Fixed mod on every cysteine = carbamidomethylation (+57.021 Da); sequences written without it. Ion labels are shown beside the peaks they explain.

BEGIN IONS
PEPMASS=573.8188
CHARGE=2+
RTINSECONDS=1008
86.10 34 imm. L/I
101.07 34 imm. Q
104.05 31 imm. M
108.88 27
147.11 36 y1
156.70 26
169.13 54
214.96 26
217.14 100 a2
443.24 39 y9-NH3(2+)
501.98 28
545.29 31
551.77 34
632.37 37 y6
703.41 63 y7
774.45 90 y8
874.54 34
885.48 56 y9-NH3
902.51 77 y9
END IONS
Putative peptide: IMQAASGNVKK
Estimated confidence: firm, 99%
Could also be: none found
Modified residues: none; Chemical formula: C48H87N15O15S; Theoretical neutral mass: 1145.6227 Da; Matched intensity: 70%; Cleavages seen: 5 of 10; Source protein: Betaine-aldehyde dehydrogenase (BATR1942_13345, A0ABM5M0A5); Residues: 235-245; Measured neutral mass: 1145.623 Da; Order not fixed by the main ion series: I1-M2, S6-K10

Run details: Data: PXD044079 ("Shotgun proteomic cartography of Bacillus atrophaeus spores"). The sample was obtained from Bacillus atrophaeus ATCC 9372. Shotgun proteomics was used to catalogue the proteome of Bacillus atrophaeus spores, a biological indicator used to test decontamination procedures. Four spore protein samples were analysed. Sample conditions: strain: ATCC 9372; material: spores; extract: SDS-PAGE single band, trypsin digest. The protease used was trypsin. MS instrument: Q Exactive HF.